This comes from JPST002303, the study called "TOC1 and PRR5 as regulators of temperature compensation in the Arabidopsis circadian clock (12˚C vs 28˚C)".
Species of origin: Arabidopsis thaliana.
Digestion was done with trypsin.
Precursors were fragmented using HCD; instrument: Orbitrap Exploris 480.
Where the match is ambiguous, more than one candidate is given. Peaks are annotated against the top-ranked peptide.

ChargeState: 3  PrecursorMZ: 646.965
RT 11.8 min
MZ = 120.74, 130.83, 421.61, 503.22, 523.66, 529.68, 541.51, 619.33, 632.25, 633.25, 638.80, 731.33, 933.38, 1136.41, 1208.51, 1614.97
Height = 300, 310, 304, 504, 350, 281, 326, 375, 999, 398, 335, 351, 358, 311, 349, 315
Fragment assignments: 503.22 is b5, 632.25 is b6 +E, 731.33 is b7 +V, 933.38 is b9 +SD
Proposed sequence: RGSSDEVSDNC(+57.02)INTEKK
Estimated confidence: probable
Mods: carbamidomethylation on C11
Theoretical neutral mass: 1937.8749 Da
Intensity explained: 36%
Cleavages seen: 4 of 16
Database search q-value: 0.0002
Precursor neutral mass: 1937.873 Da
Stretches of unproven order: R1-D5, S8-D9, N10-K17